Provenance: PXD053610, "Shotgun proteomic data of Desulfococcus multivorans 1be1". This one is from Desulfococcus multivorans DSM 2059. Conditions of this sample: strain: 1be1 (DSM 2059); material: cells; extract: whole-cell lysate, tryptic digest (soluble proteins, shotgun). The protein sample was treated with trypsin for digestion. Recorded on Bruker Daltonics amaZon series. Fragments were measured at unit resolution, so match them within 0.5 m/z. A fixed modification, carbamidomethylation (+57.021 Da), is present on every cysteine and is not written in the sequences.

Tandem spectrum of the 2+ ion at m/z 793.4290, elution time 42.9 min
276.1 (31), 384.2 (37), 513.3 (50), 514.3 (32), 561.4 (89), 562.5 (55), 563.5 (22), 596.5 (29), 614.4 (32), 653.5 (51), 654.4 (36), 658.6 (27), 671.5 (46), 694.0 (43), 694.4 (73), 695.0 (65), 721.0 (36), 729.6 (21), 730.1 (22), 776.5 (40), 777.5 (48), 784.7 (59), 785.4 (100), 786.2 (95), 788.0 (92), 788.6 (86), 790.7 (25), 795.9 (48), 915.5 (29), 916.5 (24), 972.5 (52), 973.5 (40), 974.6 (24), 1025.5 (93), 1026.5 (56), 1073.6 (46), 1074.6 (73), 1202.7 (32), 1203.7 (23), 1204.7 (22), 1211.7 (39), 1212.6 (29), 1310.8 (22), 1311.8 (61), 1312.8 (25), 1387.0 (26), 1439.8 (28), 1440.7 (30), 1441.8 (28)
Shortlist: {"AQALETGKPESVVEK": "near certain"}
PTMs: none; Formula: C68H116N18O25; Monoisotopic mass: 1584.8359 Da; Precursor error: +4.8 ppm; Share of listed intensity explained: 44%; Bond coverage: 10 of 14; From protein: Elongation factor Ts (tsf, S7TX90); Organism: Desulfococcus multivorans; Neutral mass: 1584.843 Da; Residues the ladder does not order: A1-Q2, K8-E10, S11-V12
Ions assigned: 1025.5 is b10 | 561.4 is y5 | 694.4 is y13++ | 784.7 is precursor-H2O++ | 1026.5 is b10 M+1 | 972.5 is y9 | 513.3 is b5 | 671.5 is b7 | 1073.6 is y10 | 973.5 is y9 M+1 | 1211.7 is b12 | 384.2 is b4 | 614.4 is b6 | 1202.7 is y11 | 276.1 is y2 | 1440.7 is b14 M+1 | 915.5 is y8 | 1212.6 is b12 M+1 | 1439.8 is b14 | 658.6 is y12++ | 1203.7 is y11 M+1 | 1310.8 is b13